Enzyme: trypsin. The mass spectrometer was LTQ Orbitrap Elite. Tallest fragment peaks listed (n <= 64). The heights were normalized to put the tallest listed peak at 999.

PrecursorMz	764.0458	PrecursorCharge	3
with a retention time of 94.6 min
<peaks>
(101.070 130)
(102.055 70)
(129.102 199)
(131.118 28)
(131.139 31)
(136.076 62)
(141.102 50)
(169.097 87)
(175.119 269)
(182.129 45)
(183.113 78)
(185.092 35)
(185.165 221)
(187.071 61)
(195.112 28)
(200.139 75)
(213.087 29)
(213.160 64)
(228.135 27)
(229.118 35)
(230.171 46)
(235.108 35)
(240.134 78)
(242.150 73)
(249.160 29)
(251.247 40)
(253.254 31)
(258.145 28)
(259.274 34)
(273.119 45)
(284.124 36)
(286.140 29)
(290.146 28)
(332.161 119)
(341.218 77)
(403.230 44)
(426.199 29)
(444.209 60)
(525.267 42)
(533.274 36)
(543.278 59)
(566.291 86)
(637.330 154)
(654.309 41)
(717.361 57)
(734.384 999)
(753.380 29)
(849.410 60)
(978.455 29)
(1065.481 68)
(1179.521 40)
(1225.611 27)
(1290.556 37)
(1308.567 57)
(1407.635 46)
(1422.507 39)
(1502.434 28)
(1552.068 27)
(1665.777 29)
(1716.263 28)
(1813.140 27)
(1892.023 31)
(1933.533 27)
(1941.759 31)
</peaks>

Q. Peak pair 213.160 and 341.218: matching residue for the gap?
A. The distance between the peaks is 128.058, which fits the residue mass of glutamine (Q), 128.059.

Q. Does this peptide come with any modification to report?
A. No, none.

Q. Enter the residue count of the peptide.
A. Its length is 20 residues.

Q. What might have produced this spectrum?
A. VLQVGEKEVENSEDPAYIDR (confidence 99%)

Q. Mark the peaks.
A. 101.070 -> imm(Q) | 102.055 -> imm(E) | 136.076 -> imm(Y) | 141.102 -> int(PA-CO) | 169.097 -> int(PA) | 175.119 -> y1 | 185.092 -> int(DP-CO) | 185.165 -> a2 | 187.071 -> int(GE) | 200.139 -> int(QV-CO) | 213.087 -> int(DP) | 213.160 -> b2 | 228.135 -> int(QV) | 229.118 -> int(EV) | 235.108 -> int(AY) | 240.134 -> int(EK-H2O) | 242.150 -> int(LQ) | 258.145 -> int(EK) | 273.119 -> y2-NH3 | 284.124 -> int(DPA) | 286.140 -> int(VGE) | 290.146 -> y2 | 332.161 -> int(PAY) | 341.218 -> b3 | 403.230 -> y3 | 444.209 -> int(GEKE) | 566.291 -> y4 | 637.330 -> y5 | 717.361 -> y6-NH3 | 734.384 -> y6 | 849.410 -> y7 | 978.455 -> y8 | 1065.481 -> y9 | 1179.521 -> y10 | 1290.556 -> y11-H2O | 1308.567 -> y11 | 1407.635 -> y12

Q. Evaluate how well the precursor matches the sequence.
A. Error in ppm: +1.4 (calculated m/z 764.0448).

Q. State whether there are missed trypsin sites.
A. Missed sites: 1, after K7.

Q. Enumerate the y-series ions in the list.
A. y1, y2, y3, y4, y5, y6, y7, y8, y9, y10, y11 and y12.

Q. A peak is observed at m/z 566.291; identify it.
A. You are looking at y4 at m/z 566.291, which corresponds to the last 4 residues (YIDR), charge 1+.